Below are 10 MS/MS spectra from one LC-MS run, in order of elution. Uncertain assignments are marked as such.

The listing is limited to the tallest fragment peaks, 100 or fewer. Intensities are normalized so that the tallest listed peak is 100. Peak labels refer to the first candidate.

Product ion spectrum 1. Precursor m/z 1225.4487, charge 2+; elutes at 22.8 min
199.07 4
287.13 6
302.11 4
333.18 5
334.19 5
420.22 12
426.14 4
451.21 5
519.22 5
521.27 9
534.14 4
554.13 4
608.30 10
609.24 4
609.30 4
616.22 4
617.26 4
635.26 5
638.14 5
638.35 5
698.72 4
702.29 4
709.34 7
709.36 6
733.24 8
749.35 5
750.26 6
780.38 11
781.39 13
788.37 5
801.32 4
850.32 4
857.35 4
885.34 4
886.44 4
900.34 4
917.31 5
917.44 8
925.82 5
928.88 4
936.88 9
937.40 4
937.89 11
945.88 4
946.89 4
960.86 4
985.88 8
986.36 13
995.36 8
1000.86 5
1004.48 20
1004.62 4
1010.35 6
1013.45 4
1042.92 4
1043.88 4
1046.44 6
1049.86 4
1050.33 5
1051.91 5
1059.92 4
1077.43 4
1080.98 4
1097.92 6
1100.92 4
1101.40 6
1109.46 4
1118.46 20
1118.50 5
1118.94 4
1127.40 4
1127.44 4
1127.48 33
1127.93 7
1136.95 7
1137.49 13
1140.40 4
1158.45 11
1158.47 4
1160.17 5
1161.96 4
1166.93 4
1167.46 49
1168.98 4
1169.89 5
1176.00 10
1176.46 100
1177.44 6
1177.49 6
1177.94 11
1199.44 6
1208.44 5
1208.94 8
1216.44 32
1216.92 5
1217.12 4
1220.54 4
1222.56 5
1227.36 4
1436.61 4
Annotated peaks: 420.22: y4; 521.27: y5 +T; 608.30: y6 +S; 709.34: y7 +T; 780.38: y8 +A; 917.44: y9 +H; 1004.48: y10 +S; 1220.54: y12 +TD; 1436.61: y14 +DT; 1043.88: y19(2+); 451.21: b4; 733.24: b6 +S(+79.97)D; 850.32: y16-H2O(2+); 635.26: b6-H3PO4; 1176.46: prec-H3PO4(2+); 1216.44: prec-H2O(2+); 1216.92: prec-NH3(2+)
Matches:
1. YSISS(+79.97)DNS(+79.97)DTTDSHATSTSASR - 0.35
2. YS(+79.97)ISSDNS(+79.97)DTTDSHATSTSASR - 0.30
3. YSISSDNS(+79.97)DT(+79.97)TDSHATSTSASR - 0.10
4. YSIS(+79.97)SDNS(+79.97)DTTDSHATSTSASR - 0.05
Localization is not certain.
Precursor neutral mass: 2448.883 Da

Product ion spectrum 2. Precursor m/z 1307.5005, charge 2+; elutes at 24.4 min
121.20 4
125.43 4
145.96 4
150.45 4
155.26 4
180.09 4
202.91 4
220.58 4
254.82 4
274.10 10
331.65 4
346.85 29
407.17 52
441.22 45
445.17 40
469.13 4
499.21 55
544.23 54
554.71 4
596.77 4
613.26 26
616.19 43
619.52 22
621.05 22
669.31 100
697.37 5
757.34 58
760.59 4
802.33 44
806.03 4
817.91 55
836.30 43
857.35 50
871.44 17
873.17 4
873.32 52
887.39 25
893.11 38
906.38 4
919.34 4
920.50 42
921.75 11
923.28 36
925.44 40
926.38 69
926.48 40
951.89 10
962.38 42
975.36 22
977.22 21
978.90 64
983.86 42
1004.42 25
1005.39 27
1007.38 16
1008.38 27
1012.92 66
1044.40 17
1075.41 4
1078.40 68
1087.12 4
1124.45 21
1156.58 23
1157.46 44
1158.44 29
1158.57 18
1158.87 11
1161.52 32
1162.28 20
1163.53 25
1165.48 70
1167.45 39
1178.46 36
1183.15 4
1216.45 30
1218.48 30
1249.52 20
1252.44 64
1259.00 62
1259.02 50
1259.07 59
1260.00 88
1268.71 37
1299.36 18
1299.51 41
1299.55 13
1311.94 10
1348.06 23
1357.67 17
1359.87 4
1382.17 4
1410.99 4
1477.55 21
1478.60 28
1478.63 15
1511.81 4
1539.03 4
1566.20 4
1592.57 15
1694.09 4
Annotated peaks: 441.22: y3 +HER; 669.31: y5 +PM; 836.30: y6 +S(+79.97); 1004.42: y8 +PA; 1178.46: y10 +SS; 983.86: y17(2+); 962.38: b10; 975.36: y17-NH3(2+); 1165.48: y22-H3PO4(2+); 1592.57: b16-H2O
Matches:
1. VSTGDTSPC(+57.02)GTEEDSSPAS(+79.97)PMHER - 0.65
2. VSTGDTSPC(+57.02)GTEEDSS(+79.97)PASPMHER - 0.20
3. VSTGDTSPC(+57.02)GTEEDS(+79.97)SPASPMHER - 0.05
Localization is not certain.
Precursor neutral mass: 2612.986 Da

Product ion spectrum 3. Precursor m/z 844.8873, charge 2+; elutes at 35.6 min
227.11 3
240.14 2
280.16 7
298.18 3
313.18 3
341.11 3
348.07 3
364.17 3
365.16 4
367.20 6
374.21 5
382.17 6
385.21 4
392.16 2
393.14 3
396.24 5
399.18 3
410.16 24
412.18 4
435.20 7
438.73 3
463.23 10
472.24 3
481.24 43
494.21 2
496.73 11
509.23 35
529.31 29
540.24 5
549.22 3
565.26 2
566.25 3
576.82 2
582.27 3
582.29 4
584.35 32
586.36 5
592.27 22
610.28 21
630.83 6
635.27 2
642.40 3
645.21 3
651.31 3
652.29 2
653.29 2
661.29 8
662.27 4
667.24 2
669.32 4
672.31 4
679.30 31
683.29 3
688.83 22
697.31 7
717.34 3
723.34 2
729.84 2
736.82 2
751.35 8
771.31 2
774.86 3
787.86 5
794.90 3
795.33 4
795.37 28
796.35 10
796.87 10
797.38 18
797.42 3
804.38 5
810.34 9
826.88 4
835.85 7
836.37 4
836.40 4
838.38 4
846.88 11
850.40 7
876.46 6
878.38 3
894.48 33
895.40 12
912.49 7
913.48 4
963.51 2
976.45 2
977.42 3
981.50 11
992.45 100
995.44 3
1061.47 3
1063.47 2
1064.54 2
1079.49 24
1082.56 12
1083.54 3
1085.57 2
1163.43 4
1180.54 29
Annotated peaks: 374.21: y3 +AQR; 584.35: y5 +PL; 751.35: y6 +S(+79.97); 838.38: y7 +S; 895.40: y8 +G; 992.45: y9 +P; 496.73: y9(2+); 1079.49: y10 +S; 540.24: y10(2+); 1180.54: y11 +T; 688.83: y13(2+) +PV; 410.16: b4; 509.23: b5 +V; 610.28: b6 +T; 697.31: b7 +S; 797.42: y8-H3PO4; 878.38: y8-NH3; 894.48: y9-H3PO4; 981.50: y10-H3PO4; 1061.47: y10-H2O; 1082.56: y11-H3PO4; 723.34: y14-H2O(2+); 392.16: b4-H2O; 393.14: b4-NH3; 592.27: b6-H2O; 679.30: b7-H2O; 382.17: a4; 481.24: a5; 582.29: a6; 669.32: a7; 836.37: prec-NH3(2+); 313.18: LAQ internal; 385.21: SPVT internal
Matches:
1. (-17.03)-QNSPVTSPGSS(+79.97)PLAQR - 0.98
Error: +2.0 ppm
Bonds covered: 10 of 15
Precursor neutral mass: 1687.760 Da

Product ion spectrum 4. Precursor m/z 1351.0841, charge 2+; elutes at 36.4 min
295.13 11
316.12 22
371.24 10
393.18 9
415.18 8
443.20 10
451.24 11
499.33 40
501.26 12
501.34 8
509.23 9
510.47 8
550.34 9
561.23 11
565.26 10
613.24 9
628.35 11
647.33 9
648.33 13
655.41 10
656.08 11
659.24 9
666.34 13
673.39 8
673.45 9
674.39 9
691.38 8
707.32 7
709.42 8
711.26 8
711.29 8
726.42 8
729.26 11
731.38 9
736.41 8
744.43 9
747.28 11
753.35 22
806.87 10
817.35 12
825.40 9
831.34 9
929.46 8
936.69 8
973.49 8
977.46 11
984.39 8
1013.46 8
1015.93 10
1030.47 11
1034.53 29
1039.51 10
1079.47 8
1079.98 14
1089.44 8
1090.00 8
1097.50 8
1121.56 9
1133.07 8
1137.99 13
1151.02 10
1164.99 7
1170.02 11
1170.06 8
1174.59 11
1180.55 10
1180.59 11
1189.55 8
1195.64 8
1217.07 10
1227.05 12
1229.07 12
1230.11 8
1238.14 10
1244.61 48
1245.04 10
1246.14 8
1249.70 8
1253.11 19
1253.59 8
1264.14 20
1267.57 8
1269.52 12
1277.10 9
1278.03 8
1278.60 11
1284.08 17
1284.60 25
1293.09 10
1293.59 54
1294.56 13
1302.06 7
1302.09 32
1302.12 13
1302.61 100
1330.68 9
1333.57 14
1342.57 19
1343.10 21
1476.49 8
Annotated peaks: 499.33: y4; 666.34: y5 +S(+79.97); 753.35: y6 +S; 1034.53: y9 +PLA; 1079.47: y20(2+); 1229.07: y23(2+) +ALD; 316.12: b3 +EDA; 659.24: b6 +LDD; 1278.03: b24(2+); 648.33: y5-H2O; 726.42: y7-H3PO4; 1174.59: y11-H3PO4; 929.46: y18-H3PO4(2+); 1013.46: y19-NH3(2+); 1030.47: y20-H3PO4(2+); 1151.02: b23-H3PO4(2+); 1269.52: b24-NH3(2+); 1302.09: prec-H3PO4(2+); 1342.57: prec-NH3(2+); 1079.98: y20(2+) iso1
Matches:
1. EDALDDSVSSSSVHAS(+79.97)PLASS(+79.97)PVRK - 0.65
2. EDALDDSVSSSS(+79.97)VHASPLASS(+79.97)PVRK - 0.10
3. EDALDDSVSSS(+79.97)SVHASPLASS(+79.97)PVRK - 0.05
Localization is not certain.
Precursor neutral mass: 2700.154 Da

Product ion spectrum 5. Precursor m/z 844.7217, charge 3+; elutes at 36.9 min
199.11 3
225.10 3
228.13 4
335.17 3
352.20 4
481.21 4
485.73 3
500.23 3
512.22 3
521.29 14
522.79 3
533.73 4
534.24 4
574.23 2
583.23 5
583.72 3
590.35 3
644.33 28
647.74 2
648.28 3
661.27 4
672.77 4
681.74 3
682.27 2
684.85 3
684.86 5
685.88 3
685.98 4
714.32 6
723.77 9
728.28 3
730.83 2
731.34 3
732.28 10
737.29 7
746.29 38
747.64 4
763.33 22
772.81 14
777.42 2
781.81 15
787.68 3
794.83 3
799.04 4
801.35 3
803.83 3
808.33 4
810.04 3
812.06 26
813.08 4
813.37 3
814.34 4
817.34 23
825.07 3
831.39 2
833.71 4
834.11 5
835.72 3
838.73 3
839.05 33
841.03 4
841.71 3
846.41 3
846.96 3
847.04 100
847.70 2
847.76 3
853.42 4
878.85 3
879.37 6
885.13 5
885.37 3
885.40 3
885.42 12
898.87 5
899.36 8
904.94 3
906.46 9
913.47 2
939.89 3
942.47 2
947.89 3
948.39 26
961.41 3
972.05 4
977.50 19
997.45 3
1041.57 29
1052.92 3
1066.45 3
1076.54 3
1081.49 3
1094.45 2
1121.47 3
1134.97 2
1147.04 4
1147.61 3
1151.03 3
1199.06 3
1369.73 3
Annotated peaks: 590.35: y6; 1041.57: y10; 521.29: y10(2+); 684.86: y13(2+) +PTE; 885.42: y16(2+) +PHS(+79.97); 799.04: y22(3+); 225.10: b2 +HS; 763.33: b7; 997.45: b9 +PH; 746.29: b13(2+); 794.83: b14(2+) +P; 878.85: b16(2+) +PA; 1081.49: y20-H2O(2+); 1066.45: b10-H3PO4; 533.73: b10-H3PO4(2+); 672.77: b12-H2O(2+); 737.29: b13-H2O(2+); 1134.97: b21-H2O(2+); 812.06: prec-H3PO4(3+); 838.73: prec-H2O(3+); 839.05: prec-NH3(3+)
Matches:
1. HSQPSPEPHS(+79.97)PTEPPAWGSSIVK - 0.90
Error: -2.0 ppm
Bonds covered: 9 of 22
Precursor neutral mass: 2531.143 Da

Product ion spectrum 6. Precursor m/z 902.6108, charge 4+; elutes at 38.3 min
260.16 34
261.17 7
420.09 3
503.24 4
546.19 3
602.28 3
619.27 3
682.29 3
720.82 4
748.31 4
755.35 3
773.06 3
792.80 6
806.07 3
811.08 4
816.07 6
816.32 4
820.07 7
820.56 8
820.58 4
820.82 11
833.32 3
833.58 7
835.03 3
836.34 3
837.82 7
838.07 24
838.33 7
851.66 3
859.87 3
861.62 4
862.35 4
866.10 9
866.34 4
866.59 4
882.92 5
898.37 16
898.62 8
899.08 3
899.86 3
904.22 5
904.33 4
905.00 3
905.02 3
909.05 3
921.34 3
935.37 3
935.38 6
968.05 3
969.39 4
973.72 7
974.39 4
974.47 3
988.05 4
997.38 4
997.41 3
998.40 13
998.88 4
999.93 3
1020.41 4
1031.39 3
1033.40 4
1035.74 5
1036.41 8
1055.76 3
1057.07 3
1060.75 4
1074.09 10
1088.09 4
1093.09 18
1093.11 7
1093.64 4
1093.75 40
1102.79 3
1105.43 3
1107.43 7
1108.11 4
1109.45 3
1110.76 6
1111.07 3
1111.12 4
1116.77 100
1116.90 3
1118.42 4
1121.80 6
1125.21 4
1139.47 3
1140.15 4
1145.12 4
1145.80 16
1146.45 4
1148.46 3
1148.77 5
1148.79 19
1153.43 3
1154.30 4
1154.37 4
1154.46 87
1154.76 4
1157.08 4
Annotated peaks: 260.16: y2 +LQ; 503.24: y5 +DGA; 1020.41: y10; 1148.46: y11 +Q; 1153.43: y20(2+); 838.33: y30(4+); 997.38: b17(2+); 935.38: b24(3+); 973.72: b25(3+) +D; 997.41: b26(3+) +A; 1035.74: b27(3+) +D; 1074.09: b28(3+) +D; 1093.09: b29(3+) +G; 1116.77: b30(3+) +A; 1154.46: b31(3+) +L; 1109.45: b19-H2O(2+); 898.37: prec-NH3(4+); 898.62: prec-NH3(4+) iso1
Matches:
1. TRDDGDEEGLLTHS(+79.97)EEELEHSQDTDADDGALQ - 0.50
2. TRDDGDEEGLLTHSEEELEHS(+79.97)QDTDADDGALQ - 0.20
3. TRDDGDEEGLLT(+79.97)HSEEELEHSQDTDADDGALQ - 0.10
4. T(+79.97)RDDGDEEGLLTHSEEELEHSQDTDADDGALQ - 0.05
Localization is not certain.
Precursor neutral mass: 3606.414 Da

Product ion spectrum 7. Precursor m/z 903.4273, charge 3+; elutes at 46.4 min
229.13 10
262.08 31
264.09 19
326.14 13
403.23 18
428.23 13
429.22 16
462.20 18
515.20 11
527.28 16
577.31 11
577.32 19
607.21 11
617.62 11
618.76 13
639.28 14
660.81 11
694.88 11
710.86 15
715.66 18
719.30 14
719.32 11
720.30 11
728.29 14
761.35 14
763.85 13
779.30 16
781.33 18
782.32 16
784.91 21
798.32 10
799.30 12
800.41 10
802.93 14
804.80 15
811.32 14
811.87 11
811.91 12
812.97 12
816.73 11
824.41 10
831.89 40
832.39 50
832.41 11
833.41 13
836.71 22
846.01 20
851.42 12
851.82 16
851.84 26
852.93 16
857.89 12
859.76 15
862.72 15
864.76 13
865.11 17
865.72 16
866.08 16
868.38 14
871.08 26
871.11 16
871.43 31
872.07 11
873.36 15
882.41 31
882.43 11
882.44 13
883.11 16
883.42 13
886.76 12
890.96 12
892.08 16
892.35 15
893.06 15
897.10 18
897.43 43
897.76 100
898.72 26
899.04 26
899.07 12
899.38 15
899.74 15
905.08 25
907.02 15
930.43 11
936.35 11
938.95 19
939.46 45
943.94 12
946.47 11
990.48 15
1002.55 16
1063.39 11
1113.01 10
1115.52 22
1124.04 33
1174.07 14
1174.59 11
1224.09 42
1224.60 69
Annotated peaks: 577.31: y10(2+); 660.81: y11(2+) +S(+79.97); 831.89: y15(2+); 882.41: y16(2+) +T; 938.95: y17(2+) +L; 1124.04: y20(2+) +EQL; 1224.09: y22(2+) +TV; 262.08: b2 +NM(+15.99); 462.20: b4 +TV; 719.30: b6 +EQ; 832.39: b7 +L; 710.86: y13-H3PO4(2+); 833.41: y16-H3PO4(2+); 930.43: y17-NH3(2+); 1115.52: y20-NH3(2+); 897.43: prec-H2O(3+); 897.76: prec-NH3(3+); 1224.60: y22(2+) iso1
Matches:
1. NM(+15.99)TVEQLLTGSPTS(+79.97)PTVEPEKPTR - 0.80
Precursor neutral mass: 2707.260 Da

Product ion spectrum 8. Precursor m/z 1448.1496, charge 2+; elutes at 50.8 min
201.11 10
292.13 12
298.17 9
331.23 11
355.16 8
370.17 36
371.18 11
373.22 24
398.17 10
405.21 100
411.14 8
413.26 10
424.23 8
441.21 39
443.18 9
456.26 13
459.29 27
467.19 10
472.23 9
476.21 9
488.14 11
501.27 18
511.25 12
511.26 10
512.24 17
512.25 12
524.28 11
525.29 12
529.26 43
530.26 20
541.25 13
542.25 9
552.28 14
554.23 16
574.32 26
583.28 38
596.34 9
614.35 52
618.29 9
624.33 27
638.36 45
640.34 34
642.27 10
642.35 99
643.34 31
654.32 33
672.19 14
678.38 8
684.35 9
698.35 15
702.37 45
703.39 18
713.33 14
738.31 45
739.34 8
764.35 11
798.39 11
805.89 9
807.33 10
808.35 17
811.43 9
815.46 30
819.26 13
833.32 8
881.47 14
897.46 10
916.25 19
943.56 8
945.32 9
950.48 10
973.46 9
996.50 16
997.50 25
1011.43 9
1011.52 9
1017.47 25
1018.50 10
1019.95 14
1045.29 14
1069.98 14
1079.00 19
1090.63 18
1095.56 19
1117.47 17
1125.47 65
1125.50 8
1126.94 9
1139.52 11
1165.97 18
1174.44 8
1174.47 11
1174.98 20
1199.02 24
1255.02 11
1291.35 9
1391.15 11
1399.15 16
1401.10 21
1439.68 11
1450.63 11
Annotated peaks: 373.22: y3 +PTR; 554.23: y4 +T(+79.97); 738.31: y6 +PS; 298.17: b3 +LPS; 472.23: b5 +SS; 529.26: b6 +G; 642.35: b7 +L; 881.47: b10 +PAA; 996.50: b11 +D; 1095.56: b12 +V; 640.34: y6-H3PO4; 807.33: y7-H3PO4; 1017.47: y9-H3PO4; 511.25: b6-H2O; 624.33: b7-H2O; 501.27: a6; 614.35: a7; 1399.15: prec-H3PO4(2+); 355.16: PAAD internal
Matches:
1. LPSSSGLPAADVSPATAEEPLS(+79.97)PST(+79.97)PTR - 0.80
Precursor neutral mass: 2894.285 Da

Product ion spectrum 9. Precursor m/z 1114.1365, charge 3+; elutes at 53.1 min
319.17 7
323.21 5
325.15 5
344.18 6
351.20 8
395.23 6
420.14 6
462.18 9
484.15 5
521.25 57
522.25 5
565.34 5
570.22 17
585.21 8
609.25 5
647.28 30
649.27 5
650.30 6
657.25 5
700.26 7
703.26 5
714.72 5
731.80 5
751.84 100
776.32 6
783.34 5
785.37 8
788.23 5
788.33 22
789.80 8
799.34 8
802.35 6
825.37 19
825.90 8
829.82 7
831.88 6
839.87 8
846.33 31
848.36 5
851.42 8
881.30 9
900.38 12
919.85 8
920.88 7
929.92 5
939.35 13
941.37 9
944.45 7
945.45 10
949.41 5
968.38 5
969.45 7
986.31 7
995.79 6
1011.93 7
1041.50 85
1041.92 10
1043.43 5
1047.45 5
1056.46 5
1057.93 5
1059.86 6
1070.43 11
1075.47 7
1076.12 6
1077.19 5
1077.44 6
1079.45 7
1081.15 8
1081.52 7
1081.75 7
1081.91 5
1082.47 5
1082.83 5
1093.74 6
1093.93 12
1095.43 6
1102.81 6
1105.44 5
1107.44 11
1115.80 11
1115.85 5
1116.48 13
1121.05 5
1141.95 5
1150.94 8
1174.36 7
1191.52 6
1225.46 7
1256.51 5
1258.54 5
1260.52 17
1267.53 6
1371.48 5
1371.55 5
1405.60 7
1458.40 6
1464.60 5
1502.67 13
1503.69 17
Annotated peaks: 647.28: y5; 944.45: y8 +PTV; 1041.50: y9 +P; 521.25: y9(2+); 1258.54: y11 +GC(+57.02); 1405.60: y12 +F; 1502.67: y13 +P; 751.84: y13(2+); 825.37: y14(2+) +F; 939.35: b9; 1107.44: b11 +PA; 846.33: b16(2+); 919.85: b17(2+) +F; 968.38: b18(2+) +P; 1041.92: b19(2+) +F; 1070.43: b20(2+) +G; 1141.95: b21-NH3(2+); 1079.45: a11; 395.23: PPTV internal; 462.18: PFGC(+57.02) internal; 585.21: PDENE internal
Matches:
1. (+42.01)-ASSSGSS(+79.97)PRPAPDENEFPFGC(+57.02)PPTVC(+57.02)QDPK - 0.50
2. (+42.01)-ASSSGS(+79.97)SPRPAPDENEFPFGC(+57.02)PPTVC(+57.02)QDPK - 0.15
3. (+42.01)-ASSS(+79.97)GSSPRPAPDENEFPFGC(+57.02)PPTVC(+57.02)QDPK - 0.10
4. (+42.01)-ASS(+79.97)SGSSPRPAPDENEFPFGC(+57.02)PPTVC(+57.02)QDPK - 0.10
Localization is not certain.
Precursor neutral mass: 3339.388 Da

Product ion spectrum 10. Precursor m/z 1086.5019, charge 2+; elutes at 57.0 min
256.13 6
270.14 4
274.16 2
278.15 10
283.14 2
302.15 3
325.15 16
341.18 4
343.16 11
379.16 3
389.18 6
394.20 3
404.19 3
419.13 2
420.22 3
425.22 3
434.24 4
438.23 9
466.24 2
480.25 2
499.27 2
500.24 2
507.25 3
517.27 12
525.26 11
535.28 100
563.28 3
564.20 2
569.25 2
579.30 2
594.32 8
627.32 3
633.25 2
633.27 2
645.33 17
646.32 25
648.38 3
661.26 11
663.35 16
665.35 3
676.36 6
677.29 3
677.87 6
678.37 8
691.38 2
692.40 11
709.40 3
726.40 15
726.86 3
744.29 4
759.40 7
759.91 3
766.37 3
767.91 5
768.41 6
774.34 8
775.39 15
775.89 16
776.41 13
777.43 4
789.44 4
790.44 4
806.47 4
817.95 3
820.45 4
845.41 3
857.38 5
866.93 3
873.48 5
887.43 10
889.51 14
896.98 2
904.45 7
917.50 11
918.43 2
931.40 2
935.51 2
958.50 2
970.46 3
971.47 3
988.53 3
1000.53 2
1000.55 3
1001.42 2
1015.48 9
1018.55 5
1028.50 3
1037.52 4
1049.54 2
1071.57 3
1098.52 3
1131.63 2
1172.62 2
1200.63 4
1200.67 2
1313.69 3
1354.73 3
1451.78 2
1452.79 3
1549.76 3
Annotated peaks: 438.23: y4; 535.28: y5 +P; 663.35: y6 +Q; 776.41: y7 +L; 889.51: y8 +L; 1018.55: y9 +E; 1131.63: y10 +L; 726.86: y13(2+) +PGS(+79.97); 1549.76: y14 +P; 775.39: y14(2+); 256.13: b3 +(+42.01)-AAA; 343.16: b4 +S; 420.22: y4-H2O; 517.27: y5-H2O; 645.33: y6-H2O; 646.32: y6-NH3; 759.40: y7-NH3; 1000.55: y9-H2O; 1200.67: y11-H3PO4; 1354.73: y13-H3PO4; 677.87: y13-H3PO4(2+); 1451.78: y14-H3PO4; 726.40: y14-H3PO4(2+); 766.37: y14-H2O(2+); 857.38: y15-NH3(2+); 325.15: b4-H2O; 525.26: b6-H3PO4; 1037.52: prec-H3PO4(2+); 302.15: PGF internal; 564.20: PGS(+79.97)LE internal; 661.26: PPGS(+79.97)LE internal; 678.37: y13-H3PO4(2+) iso1; 775.89: y14(2+) iso1; 1452.79: y14-H3PO4 iso1
Matches:
1. (+42.01)-AAASVT(+79.97)PPGS(+79.97)LELLQPGFSK - 0.90
2. (+42.01)-AAAS(+79.97)VTPPGS(+79.97)LELLQPGFSK - 0.10
Localization is not certain.
Error: -2.8 ppm
Bonds covered: 11 of 19
Precursor neutral mass: 2170.989 Da

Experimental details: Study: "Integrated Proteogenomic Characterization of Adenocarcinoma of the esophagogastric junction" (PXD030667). The material is from Homo sapiens. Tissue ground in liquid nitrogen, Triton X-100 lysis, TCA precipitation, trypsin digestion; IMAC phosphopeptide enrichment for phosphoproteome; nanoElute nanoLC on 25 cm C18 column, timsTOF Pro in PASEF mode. Digest: trypsin.